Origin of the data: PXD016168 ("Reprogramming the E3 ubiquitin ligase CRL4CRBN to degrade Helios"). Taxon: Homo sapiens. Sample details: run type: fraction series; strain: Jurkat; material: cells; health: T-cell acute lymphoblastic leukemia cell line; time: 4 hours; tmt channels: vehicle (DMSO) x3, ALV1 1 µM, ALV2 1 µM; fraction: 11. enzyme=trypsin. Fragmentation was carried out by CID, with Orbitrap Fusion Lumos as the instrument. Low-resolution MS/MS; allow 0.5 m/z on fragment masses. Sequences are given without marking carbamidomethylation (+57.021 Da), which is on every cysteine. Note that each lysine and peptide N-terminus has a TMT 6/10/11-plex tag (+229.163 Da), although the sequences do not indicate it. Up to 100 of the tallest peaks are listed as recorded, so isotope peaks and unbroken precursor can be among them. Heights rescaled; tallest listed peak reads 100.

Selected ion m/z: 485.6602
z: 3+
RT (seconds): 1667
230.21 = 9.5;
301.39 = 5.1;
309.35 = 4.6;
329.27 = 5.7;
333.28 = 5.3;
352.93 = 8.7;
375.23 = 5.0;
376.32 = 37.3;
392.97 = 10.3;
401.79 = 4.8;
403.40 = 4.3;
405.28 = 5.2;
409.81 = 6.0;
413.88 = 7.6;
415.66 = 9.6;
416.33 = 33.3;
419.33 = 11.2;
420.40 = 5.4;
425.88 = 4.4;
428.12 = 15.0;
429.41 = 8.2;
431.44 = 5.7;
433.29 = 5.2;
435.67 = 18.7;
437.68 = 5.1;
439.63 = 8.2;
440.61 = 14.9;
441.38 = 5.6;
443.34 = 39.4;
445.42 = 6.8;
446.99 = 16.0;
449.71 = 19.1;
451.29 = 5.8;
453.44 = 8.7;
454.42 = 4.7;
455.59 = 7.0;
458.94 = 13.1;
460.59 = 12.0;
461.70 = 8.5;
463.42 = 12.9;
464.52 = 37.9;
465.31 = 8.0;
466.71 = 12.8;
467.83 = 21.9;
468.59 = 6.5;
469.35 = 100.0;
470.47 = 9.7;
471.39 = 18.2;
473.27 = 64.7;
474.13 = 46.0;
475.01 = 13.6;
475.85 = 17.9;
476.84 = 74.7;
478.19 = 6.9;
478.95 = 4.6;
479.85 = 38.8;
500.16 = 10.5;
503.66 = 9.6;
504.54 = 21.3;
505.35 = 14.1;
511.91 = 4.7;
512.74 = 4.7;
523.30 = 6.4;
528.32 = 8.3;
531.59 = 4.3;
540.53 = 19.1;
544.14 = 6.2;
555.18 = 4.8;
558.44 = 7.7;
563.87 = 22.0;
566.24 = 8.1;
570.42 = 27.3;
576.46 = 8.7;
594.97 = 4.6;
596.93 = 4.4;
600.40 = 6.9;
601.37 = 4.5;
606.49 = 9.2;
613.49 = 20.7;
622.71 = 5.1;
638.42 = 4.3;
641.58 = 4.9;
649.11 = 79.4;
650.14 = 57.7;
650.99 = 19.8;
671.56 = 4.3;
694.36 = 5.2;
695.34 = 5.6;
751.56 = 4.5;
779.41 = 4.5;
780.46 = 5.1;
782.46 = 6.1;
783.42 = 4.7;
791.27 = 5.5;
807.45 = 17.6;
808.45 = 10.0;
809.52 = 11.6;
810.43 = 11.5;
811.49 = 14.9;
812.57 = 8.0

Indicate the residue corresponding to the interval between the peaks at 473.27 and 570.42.
The spacing comes out at 97.15. That corresponds to proline (P), residue mass 97.05.

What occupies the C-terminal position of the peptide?
Lysine [K].

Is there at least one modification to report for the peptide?
Modifications to report: none.

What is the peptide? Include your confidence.
VQAKPPK
Confidence: 99%
Other candidates: none

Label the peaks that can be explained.
| m/z | ion |
|---|---|
| 329.27 | b(1) |
| 376.32 | y(1) |
| 429.41 | a(2) |
| 443.34 | b(4)++ |
| 464.52 | y(4)++ |
| 473.27 | y(2) |
| 479.85 | precursor-H2O+++ |
| 500.16 | y(5)++ |
| 528.32 | b(3) |
| 540.53 | b(6)++ |
| 563.87 | y(6)++ |
| 570.42 | y(3) |

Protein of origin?
Chromodomain-helicase-DNA-binding protein 1 (CHD1, O14646), residues 74 to 80.

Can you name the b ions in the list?
b1, b3, b4 and b6.

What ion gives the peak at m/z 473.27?
It is y(2) at m/z 473.27: the last 2 residues (PK), charge 1+.